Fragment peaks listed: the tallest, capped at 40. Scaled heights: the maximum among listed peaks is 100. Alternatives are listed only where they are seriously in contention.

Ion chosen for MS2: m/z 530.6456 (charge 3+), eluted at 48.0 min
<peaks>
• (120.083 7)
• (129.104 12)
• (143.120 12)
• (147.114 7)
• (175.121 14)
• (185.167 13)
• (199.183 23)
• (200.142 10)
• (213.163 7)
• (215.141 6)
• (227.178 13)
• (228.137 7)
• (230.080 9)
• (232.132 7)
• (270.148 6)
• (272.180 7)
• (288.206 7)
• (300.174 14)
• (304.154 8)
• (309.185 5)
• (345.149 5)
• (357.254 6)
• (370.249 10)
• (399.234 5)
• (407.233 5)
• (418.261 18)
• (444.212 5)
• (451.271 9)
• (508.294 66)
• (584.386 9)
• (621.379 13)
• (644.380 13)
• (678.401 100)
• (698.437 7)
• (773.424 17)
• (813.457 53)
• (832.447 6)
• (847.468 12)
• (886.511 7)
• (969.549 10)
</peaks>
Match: KLQTINDVGLGYIR (99%)
Modified residues: none
Elemental formula: C71H120N20O21
Calculated monoisotopic mass: 1588.8937 Da
Mass error: +13.4 ppm
Bonds covered: 9 of 13
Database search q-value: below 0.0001
Neutral mass: 1588.915 Da
Order not shown by the fragments: K1-Q3, T4-I5, N6-D7
Labelled peaks: 678.40: y6+, 508.29: y4+, 813.46: b7+, 175.12: y1+, 621.38: y5+, 200.14: int(IN-CO), 370.25: b3+, 969.55: b9+, 584.39: b5+, 230.08: int(ND), 451.27: y3+, 228.14: int(IN), 288.21: y2+, 215.14: int(TI), 444.21: int(TIND), 407.23: b7++

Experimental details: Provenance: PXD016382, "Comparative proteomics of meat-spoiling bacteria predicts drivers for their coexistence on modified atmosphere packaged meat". Sample details: material: bacterial cells; medium: meat simulation medium; time: exponential growth phase. Protease for the digest: trypsin. How were the spectra acquired? On Q Exactive HF-X, using HCD.